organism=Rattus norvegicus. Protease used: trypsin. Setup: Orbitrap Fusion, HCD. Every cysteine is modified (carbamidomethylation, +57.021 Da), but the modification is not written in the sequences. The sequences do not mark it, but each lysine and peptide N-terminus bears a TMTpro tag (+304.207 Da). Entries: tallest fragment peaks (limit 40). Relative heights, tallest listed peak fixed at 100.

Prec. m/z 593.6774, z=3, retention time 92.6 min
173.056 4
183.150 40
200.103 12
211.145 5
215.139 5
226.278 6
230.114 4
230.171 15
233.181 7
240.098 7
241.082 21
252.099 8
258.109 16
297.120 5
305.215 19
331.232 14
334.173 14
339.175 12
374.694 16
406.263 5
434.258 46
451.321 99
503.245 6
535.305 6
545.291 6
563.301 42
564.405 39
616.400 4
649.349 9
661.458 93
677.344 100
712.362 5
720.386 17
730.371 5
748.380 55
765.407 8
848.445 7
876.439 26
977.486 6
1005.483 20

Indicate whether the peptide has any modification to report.
None.

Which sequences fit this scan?
1. EENAQELPIK: firm

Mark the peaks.
ion	m/z
int LP-CO	183.150
int AQ	200.103
int LP	211.145
int QE-CO	230.114
int QE-H2O	240.098
int QE	258.109
tag ion	305.215
y3++	331.232
a1	406.263
b1	434.258
y1	451.321
a2	535.305
b2-H2O	545.291
b2	563.301
y2	564.405
a3	649.349
y3	661.458
b3	677.344
a4	720.386
b4-H2O	730.371
b4	748.380
a5	848.445
b5	876.439
a6	977.486
b6	1005.483

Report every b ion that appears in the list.
b1, b2, b3, b4, b5 and b6.

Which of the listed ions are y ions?
y1, y2 and y3.

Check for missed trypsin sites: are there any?
Missed cleavages: none.